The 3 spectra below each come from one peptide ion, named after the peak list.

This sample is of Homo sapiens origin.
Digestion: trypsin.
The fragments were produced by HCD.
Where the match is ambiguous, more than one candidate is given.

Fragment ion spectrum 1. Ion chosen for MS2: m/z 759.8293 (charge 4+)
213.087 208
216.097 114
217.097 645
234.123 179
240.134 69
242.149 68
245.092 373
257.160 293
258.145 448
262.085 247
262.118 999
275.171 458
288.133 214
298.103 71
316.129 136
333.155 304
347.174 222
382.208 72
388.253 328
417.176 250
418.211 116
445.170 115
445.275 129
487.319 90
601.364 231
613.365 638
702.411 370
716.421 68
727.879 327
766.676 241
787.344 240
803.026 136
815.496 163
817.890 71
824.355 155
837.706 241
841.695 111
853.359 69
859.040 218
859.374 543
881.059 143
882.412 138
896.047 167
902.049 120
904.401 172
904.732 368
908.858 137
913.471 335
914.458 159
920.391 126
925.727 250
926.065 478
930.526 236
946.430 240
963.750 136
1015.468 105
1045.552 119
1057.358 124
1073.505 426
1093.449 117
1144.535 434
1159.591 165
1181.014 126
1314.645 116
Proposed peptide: FNAESQGC[Carbamidomethyl]NHEEDAGVRC[Carbamidomethyl]NTPAM[Oxidation]GLQK
Chance of being right: 90%
Intensity explained: 42% | From protein: Lysyl oxidase homolog 2 (LOXL2, Q9Y4K0) | Neutral mass: 3035.288 Da
Assigned peaks: 234.12 = a2, 245.09 = b2-NH3, 257.16 = y2-H2O, 258.15 = y2-NH3, 262.12 = b2, 275.17 = y2, 316.13 = b3-NH3, 333.16 = b3, 388.25 = y3, 417.18 = TPAM[Oxidation] internal, 445.17 = b4-NH3, 445.28 = y4, 787.34 = y21+++, 859.04 = y23+++, 859.37 = y23+++ isotope, 902.05 = y24+++, 925.73 = y25+++, 926.07 = y25+++ isotope, 946.43 = y17++, 963.75 = y26+++

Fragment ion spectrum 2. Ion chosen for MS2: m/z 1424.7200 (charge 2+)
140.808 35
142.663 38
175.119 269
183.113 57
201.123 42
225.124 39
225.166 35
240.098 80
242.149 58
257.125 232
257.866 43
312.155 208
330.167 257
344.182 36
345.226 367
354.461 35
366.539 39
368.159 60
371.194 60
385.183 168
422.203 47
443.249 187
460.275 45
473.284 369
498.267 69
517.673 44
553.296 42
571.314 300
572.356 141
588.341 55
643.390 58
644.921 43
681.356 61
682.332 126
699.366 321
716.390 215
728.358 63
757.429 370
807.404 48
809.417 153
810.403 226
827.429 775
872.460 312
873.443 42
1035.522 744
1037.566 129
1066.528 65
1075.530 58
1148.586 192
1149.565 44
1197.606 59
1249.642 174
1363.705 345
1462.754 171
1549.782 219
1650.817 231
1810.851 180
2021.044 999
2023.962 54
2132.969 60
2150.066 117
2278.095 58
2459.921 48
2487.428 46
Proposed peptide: VTELQQQPLC[Carbamidomethyl]TSVNTIYDNAVQGLR with an M+1 precursor
Chance of being right: 90%
Intensity explained: 85% | From protein: Leucine-rich repeat-containing protein 59 (LRRC59, Q96AG4) | Neutral mass: 2847.425 Da (M+1 peak)
Assigned peaks: 175.12 = y1, 183.11 = b2-H2O, 201.12 = b2, 242.15 = LQ internal, 257.13 = QQ internal, 312.16 = b3-H2O, 330.17 = b3, 344.18 = TEL internal, 345.23 = y3, 371.19 = ELQ internal, 385.18 = QQQ internal, 443.25 = b4, 473.28 = y4, 498.27 = LQQQ internal, 553.30 = b5-H2O, 571.31 = b5, 572.36 = y5, 643.39 = y6, 681.36 = b6-H2O, 682.33 = b6-NH3, 699.37 = b6, 757.43 = y7, 809.42 = b7-H2O, 810.40 = b7-NH3, 827.43 = b7, 872.46 = y8, 1035.52 = y9, 1037.57 = b9, 1066.53 = y19-NH3++, 1148.59 = y10, 1197.61 = b10, 1249.64 = y11, 1363.71 = y12, 1462.75 = y13, 1549.78 = y14, 1650.82 = y15, 1810.85 = y16, 2021.04 = y18

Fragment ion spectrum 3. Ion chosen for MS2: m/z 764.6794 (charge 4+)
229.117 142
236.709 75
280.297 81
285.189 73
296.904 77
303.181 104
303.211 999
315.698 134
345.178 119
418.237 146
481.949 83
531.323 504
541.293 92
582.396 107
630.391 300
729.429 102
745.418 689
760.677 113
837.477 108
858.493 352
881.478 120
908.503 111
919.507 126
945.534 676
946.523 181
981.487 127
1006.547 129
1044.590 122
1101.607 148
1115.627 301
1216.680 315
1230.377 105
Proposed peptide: ADLDGVGVKALLETSEKITAVSLDVLDKR
Chance of being right: 90%
Intensity explained: 76% | From protein: Pro-epidermal growth factor (EGF, P01133) | Neutral mass: 3054.688 Da
Assigned peaks: 229.12 = DL internal, 285.19 = GVK internal, 303.21 = y2, 315.70 = y5++, 418.24 = y3, 531.32 = y4, 630.39 = y5, 729.43 = y13++, 745.42 = y6, 837.48 = y15++, 858.49 = y7, 919.51 = y26+++, 945.53 = y8, 1006.55 = b20++, 1044.59 = y9, 1115.63 = y10, 1216.68 = y11